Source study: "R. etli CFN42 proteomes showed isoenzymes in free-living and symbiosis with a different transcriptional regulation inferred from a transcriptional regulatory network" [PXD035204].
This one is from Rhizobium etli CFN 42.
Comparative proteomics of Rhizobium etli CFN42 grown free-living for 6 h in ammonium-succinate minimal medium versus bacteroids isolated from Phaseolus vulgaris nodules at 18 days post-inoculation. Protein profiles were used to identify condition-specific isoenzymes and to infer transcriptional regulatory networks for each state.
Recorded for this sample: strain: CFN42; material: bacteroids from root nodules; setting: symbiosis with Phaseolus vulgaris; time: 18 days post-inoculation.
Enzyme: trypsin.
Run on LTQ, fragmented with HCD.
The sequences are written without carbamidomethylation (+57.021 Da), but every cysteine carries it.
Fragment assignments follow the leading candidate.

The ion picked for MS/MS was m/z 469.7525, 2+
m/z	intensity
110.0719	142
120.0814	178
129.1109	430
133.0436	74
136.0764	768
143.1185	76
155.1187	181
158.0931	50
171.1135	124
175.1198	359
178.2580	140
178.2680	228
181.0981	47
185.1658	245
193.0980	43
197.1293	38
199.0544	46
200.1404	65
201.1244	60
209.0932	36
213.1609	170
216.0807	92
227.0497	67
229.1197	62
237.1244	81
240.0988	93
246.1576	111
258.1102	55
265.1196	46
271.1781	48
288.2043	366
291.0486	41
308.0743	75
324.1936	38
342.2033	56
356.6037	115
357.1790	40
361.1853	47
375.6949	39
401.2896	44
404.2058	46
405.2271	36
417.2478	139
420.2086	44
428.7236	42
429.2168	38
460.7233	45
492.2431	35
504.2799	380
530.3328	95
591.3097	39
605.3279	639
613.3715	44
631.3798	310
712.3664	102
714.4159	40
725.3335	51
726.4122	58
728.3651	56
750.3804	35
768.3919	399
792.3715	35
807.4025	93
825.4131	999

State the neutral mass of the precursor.
937.490 Da, where the mass equals 2 times (m/z − 1.00728).

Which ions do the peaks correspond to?
* 175.1198 = y1
* 288.2043 = y2
* 417.2478 = y3
* 504.2799 = y4
* 605.3279 = y5
* 768.3919 = y6
* 825.4131 = y7
* 171.1135 = b2
* 158.0931 = y1-NH3
* 271.1781 = y2-NH3
* 750.3804 = y6-H2O
* 375.6949 = y6-H2O(2+)
* 807.4025 = y7-H2O
* 404.2058 = y7-H2O(2+)
* 143.1185 = a2
* 237.1244 = internal YT-CO
* 265.1196 = internal YT
* 136.0764 = immonium Y

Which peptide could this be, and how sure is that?
LGYTSELR
Chance of being right: 0.99